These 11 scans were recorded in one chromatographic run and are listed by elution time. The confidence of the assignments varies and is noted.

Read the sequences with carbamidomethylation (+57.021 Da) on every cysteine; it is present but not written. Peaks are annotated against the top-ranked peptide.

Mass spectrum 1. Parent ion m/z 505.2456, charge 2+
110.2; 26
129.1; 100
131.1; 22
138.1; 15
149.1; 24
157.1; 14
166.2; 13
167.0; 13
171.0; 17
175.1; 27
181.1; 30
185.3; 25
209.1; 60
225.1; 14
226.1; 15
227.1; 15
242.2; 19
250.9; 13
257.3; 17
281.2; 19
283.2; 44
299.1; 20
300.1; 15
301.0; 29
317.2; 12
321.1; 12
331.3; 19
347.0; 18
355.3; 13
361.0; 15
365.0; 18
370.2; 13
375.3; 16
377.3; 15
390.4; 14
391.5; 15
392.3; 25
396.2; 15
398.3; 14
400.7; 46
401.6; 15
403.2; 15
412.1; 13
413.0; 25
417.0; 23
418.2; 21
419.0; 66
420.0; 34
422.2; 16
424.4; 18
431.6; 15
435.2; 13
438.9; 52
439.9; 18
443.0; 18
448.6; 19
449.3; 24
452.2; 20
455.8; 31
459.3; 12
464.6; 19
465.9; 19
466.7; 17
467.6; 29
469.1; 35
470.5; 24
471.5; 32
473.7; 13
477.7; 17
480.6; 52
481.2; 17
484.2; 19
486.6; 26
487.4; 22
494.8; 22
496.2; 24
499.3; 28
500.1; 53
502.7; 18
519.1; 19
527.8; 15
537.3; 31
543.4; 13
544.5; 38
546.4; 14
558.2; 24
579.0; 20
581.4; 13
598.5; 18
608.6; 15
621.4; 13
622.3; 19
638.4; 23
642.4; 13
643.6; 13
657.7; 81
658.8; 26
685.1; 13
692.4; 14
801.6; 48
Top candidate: no reliable match
Measured neutral mass: 1008.477 Da

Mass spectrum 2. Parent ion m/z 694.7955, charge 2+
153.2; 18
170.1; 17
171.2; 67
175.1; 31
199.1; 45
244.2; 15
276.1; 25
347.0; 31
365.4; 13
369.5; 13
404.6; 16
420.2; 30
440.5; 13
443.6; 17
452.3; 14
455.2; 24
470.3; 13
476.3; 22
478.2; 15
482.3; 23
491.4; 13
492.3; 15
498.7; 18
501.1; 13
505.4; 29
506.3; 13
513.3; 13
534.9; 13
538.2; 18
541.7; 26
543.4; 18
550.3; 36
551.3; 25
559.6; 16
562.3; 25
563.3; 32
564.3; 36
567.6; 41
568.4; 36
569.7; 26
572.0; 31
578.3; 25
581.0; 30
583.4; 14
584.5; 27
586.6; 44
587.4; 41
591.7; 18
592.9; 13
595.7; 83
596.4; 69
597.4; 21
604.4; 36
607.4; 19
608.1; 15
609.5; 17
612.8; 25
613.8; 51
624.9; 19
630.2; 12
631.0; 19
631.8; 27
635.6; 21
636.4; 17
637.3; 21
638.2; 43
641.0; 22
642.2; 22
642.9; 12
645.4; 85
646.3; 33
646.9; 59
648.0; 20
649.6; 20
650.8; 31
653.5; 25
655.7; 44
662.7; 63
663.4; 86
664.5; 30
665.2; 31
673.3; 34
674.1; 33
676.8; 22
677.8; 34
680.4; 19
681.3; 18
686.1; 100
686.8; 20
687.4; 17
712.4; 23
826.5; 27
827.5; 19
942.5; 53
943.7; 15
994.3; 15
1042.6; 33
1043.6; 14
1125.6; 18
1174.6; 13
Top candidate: no peptide assigned
Measured neutral mass: 1387.576 Da

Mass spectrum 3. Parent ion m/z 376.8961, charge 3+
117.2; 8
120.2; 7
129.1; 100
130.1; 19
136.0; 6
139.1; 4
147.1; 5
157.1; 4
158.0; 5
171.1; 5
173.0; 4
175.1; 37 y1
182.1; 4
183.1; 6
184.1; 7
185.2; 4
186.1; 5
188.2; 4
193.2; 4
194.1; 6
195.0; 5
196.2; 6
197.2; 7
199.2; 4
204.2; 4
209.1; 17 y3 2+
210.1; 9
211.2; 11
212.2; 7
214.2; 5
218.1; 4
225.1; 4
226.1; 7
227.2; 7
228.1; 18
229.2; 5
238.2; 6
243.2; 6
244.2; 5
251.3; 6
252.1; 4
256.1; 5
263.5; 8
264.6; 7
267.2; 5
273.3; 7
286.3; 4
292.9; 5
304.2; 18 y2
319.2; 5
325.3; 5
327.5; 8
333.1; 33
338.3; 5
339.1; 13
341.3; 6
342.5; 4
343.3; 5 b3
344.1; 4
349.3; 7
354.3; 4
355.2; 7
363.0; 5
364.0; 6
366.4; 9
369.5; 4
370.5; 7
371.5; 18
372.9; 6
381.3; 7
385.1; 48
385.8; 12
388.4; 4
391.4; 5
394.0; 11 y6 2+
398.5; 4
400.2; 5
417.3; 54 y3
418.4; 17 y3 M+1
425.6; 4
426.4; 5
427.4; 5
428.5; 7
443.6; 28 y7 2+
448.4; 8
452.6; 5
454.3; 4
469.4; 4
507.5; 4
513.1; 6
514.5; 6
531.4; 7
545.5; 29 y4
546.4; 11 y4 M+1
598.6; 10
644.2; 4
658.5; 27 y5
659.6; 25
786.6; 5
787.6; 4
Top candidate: DKVQIKLER
Assignment confidence: firm
Mods: none
Theoretical neutral mass: 1127.6663 Da
Organism: Methylorubrum extorquens
Measured neutral mass: 1127.666 Da

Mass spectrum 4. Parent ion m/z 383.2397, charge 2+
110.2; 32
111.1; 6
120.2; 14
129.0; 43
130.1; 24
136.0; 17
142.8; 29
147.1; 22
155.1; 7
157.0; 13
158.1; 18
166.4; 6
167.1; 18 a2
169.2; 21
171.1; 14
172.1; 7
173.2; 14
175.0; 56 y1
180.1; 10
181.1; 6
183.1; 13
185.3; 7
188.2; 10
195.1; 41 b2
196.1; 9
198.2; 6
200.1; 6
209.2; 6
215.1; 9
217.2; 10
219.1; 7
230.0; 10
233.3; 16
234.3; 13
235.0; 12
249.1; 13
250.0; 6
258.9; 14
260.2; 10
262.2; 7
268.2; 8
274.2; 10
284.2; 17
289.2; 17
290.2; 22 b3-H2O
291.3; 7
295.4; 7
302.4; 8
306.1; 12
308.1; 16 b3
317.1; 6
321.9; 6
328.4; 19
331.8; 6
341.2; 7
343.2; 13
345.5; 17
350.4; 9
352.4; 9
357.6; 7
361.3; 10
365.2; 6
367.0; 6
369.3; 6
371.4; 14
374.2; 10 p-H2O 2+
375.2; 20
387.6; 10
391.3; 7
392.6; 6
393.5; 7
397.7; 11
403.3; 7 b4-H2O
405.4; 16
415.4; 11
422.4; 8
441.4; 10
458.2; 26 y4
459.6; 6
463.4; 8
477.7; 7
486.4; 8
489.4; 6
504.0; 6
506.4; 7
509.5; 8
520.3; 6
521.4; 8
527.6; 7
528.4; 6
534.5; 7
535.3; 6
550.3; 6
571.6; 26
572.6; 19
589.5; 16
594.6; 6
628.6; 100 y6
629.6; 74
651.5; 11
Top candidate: HGLLIGR
Assignment confidence: good
Mods: none
Theoretical neutral mass: 764.4657 Da
Measured neutral mass: 764.465 Da

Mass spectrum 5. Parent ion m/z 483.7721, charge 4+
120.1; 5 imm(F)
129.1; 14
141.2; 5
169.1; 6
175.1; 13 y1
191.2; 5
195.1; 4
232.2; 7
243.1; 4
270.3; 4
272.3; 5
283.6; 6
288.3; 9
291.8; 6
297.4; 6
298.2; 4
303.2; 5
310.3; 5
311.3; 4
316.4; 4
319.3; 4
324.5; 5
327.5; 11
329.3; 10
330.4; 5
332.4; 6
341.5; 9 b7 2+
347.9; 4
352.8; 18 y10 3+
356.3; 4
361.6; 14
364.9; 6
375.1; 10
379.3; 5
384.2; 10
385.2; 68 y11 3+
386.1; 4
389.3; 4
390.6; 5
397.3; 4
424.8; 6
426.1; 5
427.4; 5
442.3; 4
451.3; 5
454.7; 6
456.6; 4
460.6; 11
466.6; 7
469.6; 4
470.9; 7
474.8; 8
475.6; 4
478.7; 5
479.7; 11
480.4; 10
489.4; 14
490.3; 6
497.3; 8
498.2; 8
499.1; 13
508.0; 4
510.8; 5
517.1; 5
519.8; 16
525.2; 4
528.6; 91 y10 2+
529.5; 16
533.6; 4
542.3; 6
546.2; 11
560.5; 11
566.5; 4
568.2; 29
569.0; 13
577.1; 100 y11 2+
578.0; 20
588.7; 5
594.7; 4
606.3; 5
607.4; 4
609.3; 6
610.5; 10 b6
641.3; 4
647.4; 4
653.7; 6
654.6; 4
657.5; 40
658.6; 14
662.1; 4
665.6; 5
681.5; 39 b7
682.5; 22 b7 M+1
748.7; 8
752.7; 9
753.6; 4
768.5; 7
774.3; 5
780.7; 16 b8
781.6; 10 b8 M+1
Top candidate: SGRPVIAVPPGHTGFAGRR
Assignment confidence: good
Mods: none
Theoretical neutral mass: 1931.0602 Da
Measured neutral mass: 1931.059 Da

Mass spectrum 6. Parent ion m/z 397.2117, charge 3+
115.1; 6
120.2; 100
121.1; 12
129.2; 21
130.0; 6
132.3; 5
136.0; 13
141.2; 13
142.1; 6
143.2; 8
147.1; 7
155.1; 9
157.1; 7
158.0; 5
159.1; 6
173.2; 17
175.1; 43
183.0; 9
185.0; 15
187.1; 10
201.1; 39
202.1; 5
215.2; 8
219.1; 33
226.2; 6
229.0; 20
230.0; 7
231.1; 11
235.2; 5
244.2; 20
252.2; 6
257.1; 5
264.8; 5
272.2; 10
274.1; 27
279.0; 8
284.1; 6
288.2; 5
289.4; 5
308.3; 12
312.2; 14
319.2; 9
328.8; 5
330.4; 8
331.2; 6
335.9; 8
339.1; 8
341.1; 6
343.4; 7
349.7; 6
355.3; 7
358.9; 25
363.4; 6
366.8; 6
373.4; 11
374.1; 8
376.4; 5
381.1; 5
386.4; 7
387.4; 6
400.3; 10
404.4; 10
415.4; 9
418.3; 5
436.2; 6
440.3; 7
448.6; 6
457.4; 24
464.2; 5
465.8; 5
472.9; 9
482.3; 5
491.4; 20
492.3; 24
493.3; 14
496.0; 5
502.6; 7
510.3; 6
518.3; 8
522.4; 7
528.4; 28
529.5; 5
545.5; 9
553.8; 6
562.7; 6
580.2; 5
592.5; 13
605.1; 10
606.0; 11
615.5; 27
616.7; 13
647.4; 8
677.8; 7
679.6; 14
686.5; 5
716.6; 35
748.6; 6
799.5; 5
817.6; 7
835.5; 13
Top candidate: no confident match
Measured neutral mass: 1188.613 Da

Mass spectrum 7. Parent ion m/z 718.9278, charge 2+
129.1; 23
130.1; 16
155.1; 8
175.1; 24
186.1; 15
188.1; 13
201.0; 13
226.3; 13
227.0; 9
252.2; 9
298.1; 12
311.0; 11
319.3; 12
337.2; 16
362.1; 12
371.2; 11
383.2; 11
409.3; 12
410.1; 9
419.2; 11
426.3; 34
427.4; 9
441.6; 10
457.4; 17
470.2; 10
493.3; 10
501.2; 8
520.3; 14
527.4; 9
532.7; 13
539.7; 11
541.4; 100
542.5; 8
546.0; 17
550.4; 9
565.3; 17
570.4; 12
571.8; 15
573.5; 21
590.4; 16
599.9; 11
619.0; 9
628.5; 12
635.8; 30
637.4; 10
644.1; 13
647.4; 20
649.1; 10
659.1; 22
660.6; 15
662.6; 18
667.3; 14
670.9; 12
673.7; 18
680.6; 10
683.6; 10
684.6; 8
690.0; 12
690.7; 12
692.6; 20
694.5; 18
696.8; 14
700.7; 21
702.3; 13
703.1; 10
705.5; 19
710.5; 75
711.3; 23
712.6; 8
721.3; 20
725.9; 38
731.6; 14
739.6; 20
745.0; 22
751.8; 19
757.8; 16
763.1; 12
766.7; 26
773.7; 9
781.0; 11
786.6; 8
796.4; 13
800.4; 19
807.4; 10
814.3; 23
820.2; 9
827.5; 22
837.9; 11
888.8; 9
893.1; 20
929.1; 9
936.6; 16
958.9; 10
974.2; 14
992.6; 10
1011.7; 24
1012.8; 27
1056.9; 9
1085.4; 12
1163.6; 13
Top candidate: unidentified
Measured neutral mass: 1435.841 Da

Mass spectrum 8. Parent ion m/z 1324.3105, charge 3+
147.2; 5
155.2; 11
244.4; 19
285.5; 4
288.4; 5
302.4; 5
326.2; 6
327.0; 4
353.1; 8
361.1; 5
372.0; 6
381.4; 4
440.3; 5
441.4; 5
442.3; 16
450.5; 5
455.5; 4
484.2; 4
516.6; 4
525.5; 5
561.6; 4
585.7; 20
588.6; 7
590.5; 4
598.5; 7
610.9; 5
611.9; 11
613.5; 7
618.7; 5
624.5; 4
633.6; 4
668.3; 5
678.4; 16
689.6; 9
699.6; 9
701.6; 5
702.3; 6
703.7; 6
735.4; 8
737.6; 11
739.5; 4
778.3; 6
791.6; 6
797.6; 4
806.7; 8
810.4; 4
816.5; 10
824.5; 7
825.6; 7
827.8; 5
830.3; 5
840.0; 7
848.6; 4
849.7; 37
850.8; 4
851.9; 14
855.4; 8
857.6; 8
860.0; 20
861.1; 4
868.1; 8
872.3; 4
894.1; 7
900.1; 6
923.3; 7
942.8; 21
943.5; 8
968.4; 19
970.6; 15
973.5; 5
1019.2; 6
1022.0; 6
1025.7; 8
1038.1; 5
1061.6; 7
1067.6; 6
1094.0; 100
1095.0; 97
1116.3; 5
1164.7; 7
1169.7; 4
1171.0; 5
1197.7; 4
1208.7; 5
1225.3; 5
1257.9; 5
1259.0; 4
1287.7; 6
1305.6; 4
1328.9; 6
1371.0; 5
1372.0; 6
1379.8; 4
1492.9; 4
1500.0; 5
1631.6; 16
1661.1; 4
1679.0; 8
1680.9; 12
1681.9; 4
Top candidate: no peptide assigned
Measured neutral mass: 3969.910 Da

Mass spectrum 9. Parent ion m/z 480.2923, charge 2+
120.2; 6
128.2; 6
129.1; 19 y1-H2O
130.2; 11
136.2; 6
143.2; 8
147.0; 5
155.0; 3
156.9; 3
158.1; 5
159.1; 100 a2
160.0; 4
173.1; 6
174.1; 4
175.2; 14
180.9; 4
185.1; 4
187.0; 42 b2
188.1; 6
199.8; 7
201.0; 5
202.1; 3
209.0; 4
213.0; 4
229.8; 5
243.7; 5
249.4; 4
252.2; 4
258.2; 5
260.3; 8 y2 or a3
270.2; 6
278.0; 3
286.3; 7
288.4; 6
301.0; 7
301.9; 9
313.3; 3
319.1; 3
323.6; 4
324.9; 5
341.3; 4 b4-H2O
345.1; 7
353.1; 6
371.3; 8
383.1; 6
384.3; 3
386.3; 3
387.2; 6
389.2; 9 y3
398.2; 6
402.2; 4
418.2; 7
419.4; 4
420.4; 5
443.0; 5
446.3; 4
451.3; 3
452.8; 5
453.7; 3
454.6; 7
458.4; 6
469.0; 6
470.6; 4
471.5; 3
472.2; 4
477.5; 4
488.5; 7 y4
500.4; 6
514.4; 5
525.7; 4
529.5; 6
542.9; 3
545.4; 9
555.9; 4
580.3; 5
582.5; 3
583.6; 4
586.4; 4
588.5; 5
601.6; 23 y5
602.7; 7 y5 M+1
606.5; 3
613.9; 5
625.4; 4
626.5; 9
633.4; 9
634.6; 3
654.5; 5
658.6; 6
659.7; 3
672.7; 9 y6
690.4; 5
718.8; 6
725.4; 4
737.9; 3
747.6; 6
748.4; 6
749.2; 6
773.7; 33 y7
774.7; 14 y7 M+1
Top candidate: SVTALVELK
Assignment confidence: good
Mods: none
Theoretical neutral mass: 958.5699 Da
Organism: Methylorubrum extorquens
Measured neutral mass: 958.570 Da

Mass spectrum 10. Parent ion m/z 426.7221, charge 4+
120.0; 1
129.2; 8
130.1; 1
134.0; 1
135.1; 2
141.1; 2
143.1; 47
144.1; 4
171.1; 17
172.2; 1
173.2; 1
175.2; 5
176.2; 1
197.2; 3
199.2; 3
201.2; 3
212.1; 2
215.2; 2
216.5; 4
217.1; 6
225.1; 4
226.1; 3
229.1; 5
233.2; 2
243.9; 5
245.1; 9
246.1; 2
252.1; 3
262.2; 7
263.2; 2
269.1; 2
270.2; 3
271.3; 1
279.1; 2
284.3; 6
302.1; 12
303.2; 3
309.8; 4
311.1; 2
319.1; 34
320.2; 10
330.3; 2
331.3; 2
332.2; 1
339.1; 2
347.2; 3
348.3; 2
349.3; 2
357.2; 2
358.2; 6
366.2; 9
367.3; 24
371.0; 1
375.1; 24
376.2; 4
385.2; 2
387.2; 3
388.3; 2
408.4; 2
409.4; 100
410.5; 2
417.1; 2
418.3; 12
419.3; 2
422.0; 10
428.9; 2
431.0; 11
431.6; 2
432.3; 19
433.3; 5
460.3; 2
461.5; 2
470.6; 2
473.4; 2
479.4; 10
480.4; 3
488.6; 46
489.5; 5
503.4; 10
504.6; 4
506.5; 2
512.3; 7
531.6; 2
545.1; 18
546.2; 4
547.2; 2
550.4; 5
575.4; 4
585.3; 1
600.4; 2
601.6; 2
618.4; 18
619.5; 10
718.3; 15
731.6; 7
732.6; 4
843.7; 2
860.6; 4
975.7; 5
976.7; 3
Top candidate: unknown
Measured neutral mass: 1702.859 Da

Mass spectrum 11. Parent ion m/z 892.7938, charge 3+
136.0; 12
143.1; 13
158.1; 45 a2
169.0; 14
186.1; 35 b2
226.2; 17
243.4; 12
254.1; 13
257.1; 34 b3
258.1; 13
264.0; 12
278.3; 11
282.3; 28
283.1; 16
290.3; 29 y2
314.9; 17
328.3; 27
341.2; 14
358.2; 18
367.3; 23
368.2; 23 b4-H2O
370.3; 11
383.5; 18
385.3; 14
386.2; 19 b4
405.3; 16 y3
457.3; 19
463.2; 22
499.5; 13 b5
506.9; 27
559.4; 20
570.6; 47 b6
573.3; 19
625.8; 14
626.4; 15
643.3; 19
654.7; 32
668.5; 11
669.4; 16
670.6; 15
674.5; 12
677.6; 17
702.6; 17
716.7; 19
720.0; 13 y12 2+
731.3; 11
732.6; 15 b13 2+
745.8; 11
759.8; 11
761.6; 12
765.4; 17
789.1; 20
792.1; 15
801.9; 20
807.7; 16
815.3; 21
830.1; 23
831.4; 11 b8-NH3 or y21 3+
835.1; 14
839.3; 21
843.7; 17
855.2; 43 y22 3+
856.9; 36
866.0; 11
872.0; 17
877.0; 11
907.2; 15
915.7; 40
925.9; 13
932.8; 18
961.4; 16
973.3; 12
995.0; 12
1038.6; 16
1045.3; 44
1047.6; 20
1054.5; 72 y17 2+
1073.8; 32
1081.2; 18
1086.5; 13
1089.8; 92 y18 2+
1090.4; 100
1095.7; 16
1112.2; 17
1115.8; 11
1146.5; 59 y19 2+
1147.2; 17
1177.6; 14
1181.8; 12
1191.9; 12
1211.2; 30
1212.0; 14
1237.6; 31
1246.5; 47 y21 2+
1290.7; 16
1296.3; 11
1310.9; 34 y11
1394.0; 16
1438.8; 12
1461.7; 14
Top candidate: NAAELAYDDFQKPNLQILVKDDR
Assignment confidence: good
Mods: none
Theoretical neutral mass: 2675.3555 Da
Measured neutral mass: 2675.360 Da

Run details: The sample is from Methylorubrum extorquens PA1. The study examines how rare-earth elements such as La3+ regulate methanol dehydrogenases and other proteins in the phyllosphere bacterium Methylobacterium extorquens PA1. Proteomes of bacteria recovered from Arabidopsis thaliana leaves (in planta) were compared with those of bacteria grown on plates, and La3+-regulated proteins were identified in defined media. Recorded for this sample: strain: PA1; material: bacterial cells. Protein digestion was performed with trypsin. Acquired on Orbitrap Fusion with HCD. Low-resolution MS/MS; allow 0.5 m/z on fragment masses.